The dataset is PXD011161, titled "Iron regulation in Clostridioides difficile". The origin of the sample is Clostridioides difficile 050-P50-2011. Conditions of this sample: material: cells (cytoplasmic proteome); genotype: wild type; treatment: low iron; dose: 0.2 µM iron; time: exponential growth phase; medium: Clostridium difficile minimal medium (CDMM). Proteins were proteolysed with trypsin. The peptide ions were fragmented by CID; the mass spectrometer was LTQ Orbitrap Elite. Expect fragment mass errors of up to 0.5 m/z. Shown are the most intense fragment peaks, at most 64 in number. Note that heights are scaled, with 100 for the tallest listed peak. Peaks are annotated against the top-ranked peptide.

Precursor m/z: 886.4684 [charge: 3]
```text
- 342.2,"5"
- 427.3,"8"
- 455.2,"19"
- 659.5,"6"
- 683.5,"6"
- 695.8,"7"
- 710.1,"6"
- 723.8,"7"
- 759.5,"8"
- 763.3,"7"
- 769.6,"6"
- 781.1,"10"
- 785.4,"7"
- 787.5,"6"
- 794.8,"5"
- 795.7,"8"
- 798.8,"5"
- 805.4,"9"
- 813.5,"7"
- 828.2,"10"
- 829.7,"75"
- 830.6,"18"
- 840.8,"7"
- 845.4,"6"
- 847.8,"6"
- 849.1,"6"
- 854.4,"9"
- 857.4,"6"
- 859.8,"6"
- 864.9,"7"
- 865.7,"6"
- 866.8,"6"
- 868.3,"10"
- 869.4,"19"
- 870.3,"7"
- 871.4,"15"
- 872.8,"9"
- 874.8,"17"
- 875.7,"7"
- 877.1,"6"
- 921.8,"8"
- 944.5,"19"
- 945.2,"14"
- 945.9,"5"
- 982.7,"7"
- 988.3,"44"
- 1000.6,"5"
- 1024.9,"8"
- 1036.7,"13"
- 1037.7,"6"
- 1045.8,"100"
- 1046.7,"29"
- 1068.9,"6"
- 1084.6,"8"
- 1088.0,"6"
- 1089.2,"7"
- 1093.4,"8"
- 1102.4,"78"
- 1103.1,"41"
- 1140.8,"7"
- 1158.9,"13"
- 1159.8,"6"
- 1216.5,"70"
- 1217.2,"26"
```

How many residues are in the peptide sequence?
It contains 25 residues.

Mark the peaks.
695.8 y13 2+
781.1 y15 2+
829.7 y16 2+
944.5 y18 2+
988.3 y19 2+
1045.8 y20 2+
1102.4 y21 2+
1158.9 y22 2+
1216.5 y23 2+
342.2 b3
455.2 b4
683.5 b6
871.4 b8
1000.6 b9
869.4 b16 2+
1084.6 b20 2+
1036.7 y20-H2O 2+
427.3 a4 or b8-H2O 2+

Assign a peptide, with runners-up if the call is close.
#1 IIDIIDSTEPGLDIQISSKENAASK (confidence 99%)

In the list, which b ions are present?
b3, b4, b6, b8, b9, b16 and b20.

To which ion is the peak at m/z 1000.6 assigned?
m/z 1000.6 is identified as b9, representing the first 9 residues (IIDIIDSTE), charge 1+.

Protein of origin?
Copper(I)-transporting ATPase (copB, A0A068ZY82), residues 64 to 88; the same sequence is also encoded elsewhere (other genes: 1).